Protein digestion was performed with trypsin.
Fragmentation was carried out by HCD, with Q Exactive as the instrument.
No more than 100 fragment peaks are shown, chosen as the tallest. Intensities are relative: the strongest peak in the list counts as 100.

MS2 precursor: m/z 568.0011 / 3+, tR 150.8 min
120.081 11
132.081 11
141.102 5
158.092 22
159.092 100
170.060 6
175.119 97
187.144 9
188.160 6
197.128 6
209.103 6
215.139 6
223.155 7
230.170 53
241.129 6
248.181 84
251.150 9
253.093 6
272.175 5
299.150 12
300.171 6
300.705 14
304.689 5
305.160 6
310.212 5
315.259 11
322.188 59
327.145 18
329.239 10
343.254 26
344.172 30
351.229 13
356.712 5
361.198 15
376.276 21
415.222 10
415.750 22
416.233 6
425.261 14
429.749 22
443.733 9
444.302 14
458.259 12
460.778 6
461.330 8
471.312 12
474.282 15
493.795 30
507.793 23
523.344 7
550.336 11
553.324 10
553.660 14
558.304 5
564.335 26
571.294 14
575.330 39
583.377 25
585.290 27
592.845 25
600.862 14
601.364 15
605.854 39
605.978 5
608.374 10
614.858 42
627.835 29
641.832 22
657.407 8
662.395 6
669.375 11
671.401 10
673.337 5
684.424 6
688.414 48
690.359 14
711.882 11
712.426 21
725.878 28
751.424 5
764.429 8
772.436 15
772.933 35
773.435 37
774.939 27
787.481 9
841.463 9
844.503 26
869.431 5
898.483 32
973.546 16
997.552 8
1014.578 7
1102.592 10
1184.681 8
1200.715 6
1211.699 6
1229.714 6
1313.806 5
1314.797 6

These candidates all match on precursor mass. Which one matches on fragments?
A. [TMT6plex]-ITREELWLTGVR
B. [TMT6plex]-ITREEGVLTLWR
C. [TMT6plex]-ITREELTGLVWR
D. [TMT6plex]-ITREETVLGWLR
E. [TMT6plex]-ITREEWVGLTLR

Answer: B
Matched b and y ion counts: 9 for A, 19 for B, 11 for C, 11 for D and 9 for E.

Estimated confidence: 0.99
Ion assignments: 159.092 Imm-W | 175.119 y1 | 230.170 cleaved tag | 688.414 y5 | 614.858 b9²⁺ | 605.854 b9-H2O²⁺ | 575.330 y4 | 898.483 b6-NH3 | 344.172 y2-NH3 | 844.503 y7 | 564.335 b8²⁺ | 343.254 b1 | 583.377 b3-NH3 | 507.793 b7²⁺ | 429.749 b5²⁺ | 158.092 y1-NH3 | 712.426 b4-NH3 | 973.546 y8 | 474.282 y3 | 361.198 y2 | 300.705 b3²⁺ | 444.302 b2 | 458.259 b6²⁺ | 315.259 a1 | 671.401 b10²⁺ | 1102.592 y9 | 841.463 b5-NH3 | 787.481 y6 | 187.144 internal LT-CO | 997.552 b7-NH3 | 1014.578 b7 | 662.395 b10-H2O²⁺ | 300.171 internal LW | 215.139 internal LT | 197.128 internal LT-H2O | 356.712 b4-NH3²⁺ | 272.175 internal LW-CO | 558.304 y4-NH3